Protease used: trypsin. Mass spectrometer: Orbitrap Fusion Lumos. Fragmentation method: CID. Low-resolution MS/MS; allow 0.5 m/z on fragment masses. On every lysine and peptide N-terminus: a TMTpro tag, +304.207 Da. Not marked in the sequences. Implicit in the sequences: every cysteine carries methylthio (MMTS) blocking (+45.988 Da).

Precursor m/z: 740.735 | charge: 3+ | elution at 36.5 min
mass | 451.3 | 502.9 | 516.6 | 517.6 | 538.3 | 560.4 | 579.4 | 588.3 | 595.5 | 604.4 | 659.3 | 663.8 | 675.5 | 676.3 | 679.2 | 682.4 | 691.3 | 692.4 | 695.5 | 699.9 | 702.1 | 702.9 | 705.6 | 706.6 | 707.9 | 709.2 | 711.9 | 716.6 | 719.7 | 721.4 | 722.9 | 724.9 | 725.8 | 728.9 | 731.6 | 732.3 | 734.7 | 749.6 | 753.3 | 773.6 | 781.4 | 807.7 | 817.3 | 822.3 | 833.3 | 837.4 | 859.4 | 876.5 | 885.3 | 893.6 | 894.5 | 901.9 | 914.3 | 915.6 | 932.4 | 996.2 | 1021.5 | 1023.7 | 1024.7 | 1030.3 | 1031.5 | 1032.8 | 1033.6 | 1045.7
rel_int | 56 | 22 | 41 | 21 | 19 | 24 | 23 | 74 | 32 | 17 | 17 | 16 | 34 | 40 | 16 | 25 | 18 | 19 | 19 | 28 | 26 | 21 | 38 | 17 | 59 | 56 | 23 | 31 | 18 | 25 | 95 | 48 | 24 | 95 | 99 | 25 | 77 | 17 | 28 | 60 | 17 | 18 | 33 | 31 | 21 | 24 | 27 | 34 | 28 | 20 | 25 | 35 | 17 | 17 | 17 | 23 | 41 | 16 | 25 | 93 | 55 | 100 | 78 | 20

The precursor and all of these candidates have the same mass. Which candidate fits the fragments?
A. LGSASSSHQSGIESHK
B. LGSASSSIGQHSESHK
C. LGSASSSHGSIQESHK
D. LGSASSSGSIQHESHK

C, sequence LGSASSSHGSIQESHK. Matched b and y ions: 14 for A, 11 for B, 16 for C and 11 for D.

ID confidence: 99%
Assigned peaks: y1 451.3, y2 588.3, y3 675.5, y5 932.4, y6 1045.7, y8 2+ 595.5, y9 2+ 663.8, y15 2+ 901.9, b7 894.5, b8 2+ 516.6, b12 2+ 709.2, b13 2+ 773.6, b14 2+ 817.3, b15 2+ 885.3, b10-H2O 2+ 579.4, prec-H2O 3+ 734.7